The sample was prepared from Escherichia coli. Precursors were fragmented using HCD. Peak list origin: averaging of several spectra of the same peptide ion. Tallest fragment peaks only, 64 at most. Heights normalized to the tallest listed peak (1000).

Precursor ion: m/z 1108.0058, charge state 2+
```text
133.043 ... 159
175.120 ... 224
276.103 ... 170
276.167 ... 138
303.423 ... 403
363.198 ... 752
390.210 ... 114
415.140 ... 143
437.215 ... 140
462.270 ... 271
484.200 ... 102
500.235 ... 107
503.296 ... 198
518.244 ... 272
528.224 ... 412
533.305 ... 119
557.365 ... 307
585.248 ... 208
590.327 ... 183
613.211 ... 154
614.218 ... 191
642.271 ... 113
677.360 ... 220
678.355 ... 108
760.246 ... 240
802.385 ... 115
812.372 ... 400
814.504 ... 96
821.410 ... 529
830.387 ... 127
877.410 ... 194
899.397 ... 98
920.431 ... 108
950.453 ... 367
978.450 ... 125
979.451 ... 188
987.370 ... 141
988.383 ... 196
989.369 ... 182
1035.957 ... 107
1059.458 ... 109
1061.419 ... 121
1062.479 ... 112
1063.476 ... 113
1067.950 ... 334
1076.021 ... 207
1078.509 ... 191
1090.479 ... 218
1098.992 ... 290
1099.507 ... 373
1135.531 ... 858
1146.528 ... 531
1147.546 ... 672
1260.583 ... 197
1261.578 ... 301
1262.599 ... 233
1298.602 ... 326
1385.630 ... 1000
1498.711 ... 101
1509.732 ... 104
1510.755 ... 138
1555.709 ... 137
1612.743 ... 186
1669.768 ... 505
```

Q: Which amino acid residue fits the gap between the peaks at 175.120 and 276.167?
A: Here the gap is 101.047, a match for threonine (T) with its residue mass of 101.048.

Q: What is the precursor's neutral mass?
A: It comes to 2213.997 Da, via (m/z − 1.00728) × 2.

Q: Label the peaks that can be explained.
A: 175.12 -> y1+ +R, 276.17 -> y2+ +T, 363.20 -> y3+ +S, 462.27 -> y4+ +V, 533.31 -> y5+ +A, 590.33 -> y6+ +G, 677.36 -> y7+ +S, 821.41 -> y9+ +GS, 950.45 -> y10+ +E, 1078.51 -> y11+ +Q, 1135.53 -> y12+ +G, 1298.60 -> y13+ +Y, 1385.63 -> y14+ +S, 1498.71 -> y15+ +I, 1555.71 -> y16+ +G, 1612.74 -> y17+ +G, 1669.77 -> y18+ +G, 920.43 -> y20++ +GI, 830.39 -> b10+, 415.14 -> b5-H2O+, 528.22 -> b6-H2O+, 585.25 -> b7-H2O+, 642.27 -> b8-H2O+, 812.37 -> b10-H2O+, 899.40 -> b11-H2O+, 1062.48 -> b12-H2O+, 802.39 -> a10+, 1098.99 -> precursor-H2O++, 1099.51 -> precursor-NH3++, 133.04 -> immonium C(cam), 678.36 -> y7+ 13C, 1063.48 -> b12-H2O+ 13C

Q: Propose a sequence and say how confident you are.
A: GTGC(+57.02)GIGGGISYGQEGSSGAVSTR
Posterior probability: 0.99

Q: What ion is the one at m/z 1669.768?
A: It is y18+ at m/z 1669.768: the last 18 residues (GGGISYGQEGSSGAVSTR), charge 1+.

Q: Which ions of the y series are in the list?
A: y1, y2, y3, y4, y5, y6, y7, y9, y10, y11, y12, y13, y14, y15, y16, y17, y18 and y20.